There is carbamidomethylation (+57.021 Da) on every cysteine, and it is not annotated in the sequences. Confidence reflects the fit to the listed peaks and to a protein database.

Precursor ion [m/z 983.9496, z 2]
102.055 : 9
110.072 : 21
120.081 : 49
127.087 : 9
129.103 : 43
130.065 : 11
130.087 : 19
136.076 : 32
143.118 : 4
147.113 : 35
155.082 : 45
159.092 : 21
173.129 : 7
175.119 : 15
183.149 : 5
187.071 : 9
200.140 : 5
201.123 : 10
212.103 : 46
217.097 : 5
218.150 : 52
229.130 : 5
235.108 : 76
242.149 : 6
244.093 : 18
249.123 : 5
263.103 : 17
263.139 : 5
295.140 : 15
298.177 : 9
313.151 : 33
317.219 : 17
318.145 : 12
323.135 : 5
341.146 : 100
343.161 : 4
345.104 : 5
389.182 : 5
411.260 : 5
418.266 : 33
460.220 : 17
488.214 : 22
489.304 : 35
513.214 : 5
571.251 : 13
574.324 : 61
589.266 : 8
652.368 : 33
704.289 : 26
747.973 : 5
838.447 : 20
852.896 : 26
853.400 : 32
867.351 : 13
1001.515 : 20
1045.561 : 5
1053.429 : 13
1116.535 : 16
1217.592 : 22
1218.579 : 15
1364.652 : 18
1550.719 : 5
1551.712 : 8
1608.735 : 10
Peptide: DFPGGEFTDYWYATVAK - confident
Modifications: none
Molecular formula: C94H123N19O28
Mass error: +3.1 ppm
Matched intensity: 72%
Cleavages seen: 13 of 16
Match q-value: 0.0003
Residues whose order the peaks leave open: D1-F2, P3-G4, G5-E6
Explained peaks: 147.113 y1+, 218.150 y2+, 317.219 y3+, 418.266 y4+, 489.304 y5+, 652.368 y6+, 838.447 y7+, 1001.515 y8+, 1116.535 y9+, 1217.592 y10+, 1364.652 y11+, 1550.719 y13+, 852.896 y15++, 263.103 b2+, 129.103 y1-H2O+, 130.087 y1-NH3+, 200.140 y2-H2O+, 201.123 y2-NH3+, 235.108 a2+, 127.087 internal PG-CO, 155.082 internal PG, 187.071 internal GE, 212.103 internal PGG, 244.093 internal GGE, 249.123 internal FT, 341.146 internal PGGE, 488.214 internal PGGEF, 513.214 internal YWY, 589.266 internal PGGEFT, 102.055 Imm-E, 120.081 Imm-F, 136.076 Imm-Y, 159.092 Imm-W, 853.400 y15++ M+1, 1551.712 y13+ M+1

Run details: The biological source of the sample is Macrostomum lignano. The sample: strain: DV1; material: tail tissue; extract: deglycosylated. Protease used: trypsin. The measurements used Q Exactive as the mass spectrometer and HCD for fragmentation.